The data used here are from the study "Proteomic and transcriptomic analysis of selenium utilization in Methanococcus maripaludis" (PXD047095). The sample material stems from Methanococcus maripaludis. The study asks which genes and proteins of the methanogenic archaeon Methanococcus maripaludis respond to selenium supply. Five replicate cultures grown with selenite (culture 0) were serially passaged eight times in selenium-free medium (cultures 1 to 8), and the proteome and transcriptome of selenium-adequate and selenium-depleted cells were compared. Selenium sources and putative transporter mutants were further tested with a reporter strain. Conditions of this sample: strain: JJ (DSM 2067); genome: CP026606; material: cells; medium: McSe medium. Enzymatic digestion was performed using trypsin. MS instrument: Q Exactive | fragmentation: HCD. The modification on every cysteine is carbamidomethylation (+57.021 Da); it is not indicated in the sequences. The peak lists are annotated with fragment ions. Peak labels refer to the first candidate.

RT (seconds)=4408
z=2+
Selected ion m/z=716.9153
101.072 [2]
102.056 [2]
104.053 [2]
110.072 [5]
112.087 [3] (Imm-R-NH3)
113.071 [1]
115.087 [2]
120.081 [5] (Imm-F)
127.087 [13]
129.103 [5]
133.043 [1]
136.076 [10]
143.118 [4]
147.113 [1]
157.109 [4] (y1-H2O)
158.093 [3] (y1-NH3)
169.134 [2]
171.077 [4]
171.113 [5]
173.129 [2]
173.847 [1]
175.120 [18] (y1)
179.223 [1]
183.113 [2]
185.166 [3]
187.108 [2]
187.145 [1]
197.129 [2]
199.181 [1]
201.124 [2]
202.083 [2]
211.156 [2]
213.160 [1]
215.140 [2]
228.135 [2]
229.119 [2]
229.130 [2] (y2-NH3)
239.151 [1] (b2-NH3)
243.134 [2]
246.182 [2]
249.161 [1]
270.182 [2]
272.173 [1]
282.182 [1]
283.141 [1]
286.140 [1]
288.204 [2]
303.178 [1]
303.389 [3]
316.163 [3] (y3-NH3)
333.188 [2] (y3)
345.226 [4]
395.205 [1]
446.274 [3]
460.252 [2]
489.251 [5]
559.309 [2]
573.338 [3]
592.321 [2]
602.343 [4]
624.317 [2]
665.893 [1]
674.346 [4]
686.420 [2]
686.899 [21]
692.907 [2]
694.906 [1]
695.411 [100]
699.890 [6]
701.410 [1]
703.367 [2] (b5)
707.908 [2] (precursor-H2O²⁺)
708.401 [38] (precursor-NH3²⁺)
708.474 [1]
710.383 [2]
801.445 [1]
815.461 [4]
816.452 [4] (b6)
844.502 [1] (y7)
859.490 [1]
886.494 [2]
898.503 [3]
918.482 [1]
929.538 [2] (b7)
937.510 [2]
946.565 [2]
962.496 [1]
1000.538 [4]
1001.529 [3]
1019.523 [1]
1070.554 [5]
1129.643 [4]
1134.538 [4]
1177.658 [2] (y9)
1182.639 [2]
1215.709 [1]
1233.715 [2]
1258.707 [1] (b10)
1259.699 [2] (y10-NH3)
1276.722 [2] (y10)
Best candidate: RVFWNILK[Carbamyl]SAR
Confidence: favoured